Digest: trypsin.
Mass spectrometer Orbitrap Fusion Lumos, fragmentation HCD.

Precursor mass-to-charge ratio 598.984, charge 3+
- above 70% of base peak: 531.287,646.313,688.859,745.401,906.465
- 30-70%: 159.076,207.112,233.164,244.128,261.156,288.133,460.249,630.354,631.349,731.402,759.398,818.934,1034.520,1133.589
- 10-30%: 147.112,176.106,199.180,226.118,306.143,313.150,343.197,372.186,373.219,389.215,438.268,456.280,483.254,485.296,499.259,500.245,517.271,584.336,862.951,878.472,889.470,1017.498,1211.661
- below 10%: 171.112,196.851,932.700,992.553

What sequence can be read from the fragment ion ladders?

Precursor m/z = 598.984, charge = 3+, neutral mass = 1793.930 Da.

y ions, from the C-terminus, starting at water plus a proton (19.018):
y1 147.112: +128.094 = K
y2 261.156: +114.044 = N
y3 389.215: +128.059 = Q
y4 517.271: +128.056 = Q
y5 646.313: +129.042 = E
y6 759.398: +113.085 = L/I
y7 906.465: +147.067 = F
y8 1034.520: +128.055 = Q
y9 1133.589: +99.069 = V
Difference between MH+ and the last y ion: 661.35 = a stretch that the mass alone does not identify

Beginning at a proton (1.007), read the b ions from the N-terminus:
b2 159.076: +158.069 = a mass that would fit A + S, or G + T
b3 306.143: +147.067 = F
b 889.470: +583.327 = a stretch that the mass alone does not identify

Joining the ladders at b 306.143 and y 1133.589: 356.21 = a stretch that the mass alone does not identify

That gives {158.069}F{356.21}VQFLEQQNK; these steps do not settle the rest. Mass does not tell L from I, so L stands for either.

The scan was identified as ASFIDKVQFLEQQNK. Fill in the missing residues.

The gap of 158.069 is AS, calculated 158.069.
The gap of 356.21 is IDK, calculated 356.206.
Total: 1793.931 Da calculated, 1793.930 Da from the precursor.

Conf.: 0.99
Ion assignments: 147.11 [y1+]; 159.08 [b2+]; 244.13 [y2-NH3+]; 261.16 [y2+]; 288.13 [b3-H2O+]; 306.14 [b3+]; 343.20 [internal-DKV]; 372.19 [y3-NH3+]; 389.22 [y3+]; 456.28 [internal-IDKV]; 499.26 [y4-H2O+]; 500.25 [y4-NH3+]; 517.27 [y4+]; 631.35 [y10++]; 646.31 [y5+]; 688.86 [y11++]; 745.40 [y12++]; 759.40 [y6+]; 818.93 [y13++]; 889.47 [b8+]; 906.47 [y7+]; 1017.50 [y8-NH3+]; 1034.52 [y8+]; 1133.59 [y9+]